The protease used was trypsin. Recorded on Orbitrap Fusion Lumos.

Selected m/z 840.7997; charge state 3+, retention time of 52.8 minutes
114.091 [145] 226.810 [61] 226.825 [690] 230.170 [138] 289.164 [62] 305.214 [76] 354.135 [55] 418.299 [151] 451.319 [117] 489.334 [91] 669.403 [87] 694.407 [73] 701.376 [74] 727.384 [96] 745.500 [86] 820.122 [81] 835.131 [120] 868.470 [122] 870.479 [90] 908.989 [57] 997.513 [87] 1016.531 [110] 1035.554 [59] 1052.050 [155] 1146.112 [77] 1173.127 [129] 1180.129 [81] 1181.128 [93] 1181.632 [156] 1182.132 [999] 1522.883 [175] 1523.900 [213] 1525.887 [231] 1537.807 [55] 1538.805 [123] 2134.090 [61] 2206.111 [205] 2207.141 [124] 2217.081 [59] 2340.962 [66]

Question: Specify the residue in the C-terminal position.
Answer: Residue: lysine (K).

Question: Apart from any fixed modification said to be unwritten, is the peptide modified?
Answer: Yes, the peptide bears a TMTpro tag on the N-terminus, a TMTpro tag on K8, deamidation on Q10 and a TMTpro tag on K16.

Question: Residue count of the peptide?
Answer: 16 residues long.

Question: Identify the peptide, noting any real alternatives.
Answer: [TMTpro]-LASQGSGK[TMTpro]WQ[Deamidated]SSGGEK[TMTpro]
Probability correct: 0.99
Other possibilities: none in contention

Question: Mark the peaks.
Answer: 305.214 (whole tag), 418.299 (b1), 451.319 (y1), 489.334 (b2), 669.403 (b8^2), 694.407 (y4), 835.131 (prec-NH3^3), 868.470 (y6), 870.479 (b11^2), 908.989 (y12^2), 997.513 (y7), 1016.531 (y14^2), 1035.554 (b15^2), 1052.050 (y15^2), 1523.900 (b9)

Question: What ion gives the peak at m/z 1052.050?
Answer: The annotation at m/z 1052.050 is y15^2, which stands for the last 15 residues (ASQGSGKWQSSGGEK), charge 2+.